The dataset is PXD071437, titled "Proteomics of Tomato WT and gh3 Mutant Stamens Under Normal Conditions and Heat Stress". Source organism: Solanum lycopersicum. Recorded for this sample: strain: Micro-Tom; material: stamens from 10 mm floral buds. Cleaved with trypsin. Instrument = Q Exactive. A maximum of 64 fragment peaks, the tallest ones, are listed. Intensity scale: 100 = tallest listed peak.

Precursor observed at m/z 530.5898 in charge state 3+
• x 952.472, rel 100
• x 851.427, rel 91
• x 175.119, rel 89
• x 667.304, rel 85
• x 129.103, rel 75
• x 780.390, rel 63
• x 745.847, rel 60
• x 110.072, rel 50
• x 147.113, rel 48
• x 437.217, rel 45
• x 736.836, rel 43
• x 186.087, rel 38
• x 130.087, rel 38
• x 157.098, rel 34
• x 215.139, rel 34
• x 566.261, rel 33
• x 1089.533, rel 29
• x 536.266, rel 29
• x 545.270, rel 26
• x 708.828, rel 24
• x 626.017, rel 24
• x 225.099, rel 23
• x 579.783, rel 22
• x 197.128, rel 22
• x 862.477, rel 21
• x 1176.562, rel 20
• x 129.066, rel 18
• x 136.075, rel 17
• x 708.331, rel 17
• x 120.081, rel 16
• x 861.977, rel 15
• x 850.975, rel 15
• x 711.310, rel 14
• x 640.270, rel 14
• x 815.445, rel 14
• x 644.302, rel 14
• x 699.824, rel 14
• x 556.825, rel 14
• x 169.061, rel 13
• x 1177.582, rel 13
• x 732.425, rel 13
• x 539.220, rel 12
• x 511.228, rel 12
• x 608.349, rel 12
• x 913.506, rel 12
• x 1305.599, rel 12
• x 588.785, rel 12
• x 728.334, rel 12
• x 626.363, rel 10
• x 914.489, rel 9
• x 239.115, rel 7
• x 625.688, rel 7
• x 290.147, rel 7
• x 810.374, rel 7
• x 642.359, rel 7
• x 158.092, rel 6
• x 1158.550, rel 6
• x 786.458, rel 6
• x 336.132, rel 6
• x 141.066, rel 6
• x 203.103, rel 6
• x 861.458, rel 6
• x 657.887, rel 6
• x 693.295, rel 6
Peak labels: 175.119 (y1 +R); 290.147 (y2 +D); 437.217 (y3 +F); 566.261 (y4 +E); 667.304 (y5 +T); 780.390 (y6 +L); 851.427 (y7 +A); 952.472 (y8 +T); 1089.533 (y9 +H); 545.270 (y9^2); 1176.562 (y10 +S); 588.785 (y10^2); 1305.599 (y11 +E); 745.847 (y13^2 +GQ); 157.098 (b2 +VG); 810.374 (b8); 708.331 (b13^2); 158.092 (y1-NH3); 536.266 (y9-H2O^2); 1158.550 (y10-H2O); 579.783 (y10-H2O^2); 644.302 (y11-H2O^2); 708.828 (y12-NH3^2); 736.836 (y13-H2O^2); 129.103 (a2); 186.087 (int(GQ)); 197.128 (int(LT-H2O)); 215.139 (int(LT)); 225.099 (int(SH)); 239.115 (int(HT)); 110.072 (Imm-H); 120.081 (Imm-F)
Sequence: VGQESHTALTEFDR
ID confidence: 99%
Theoretical neutral mass: 1588.7481 Da
Share of listed intensity explained: 72%
Bond coverage: 13 of 13
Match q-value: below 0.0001
From protein: Ribosomal protein L3 (RPL3, Q6SKP4)
Residues: 291-304
Species: Solanum lycopersicum
Residues whose order the peaks leave open: none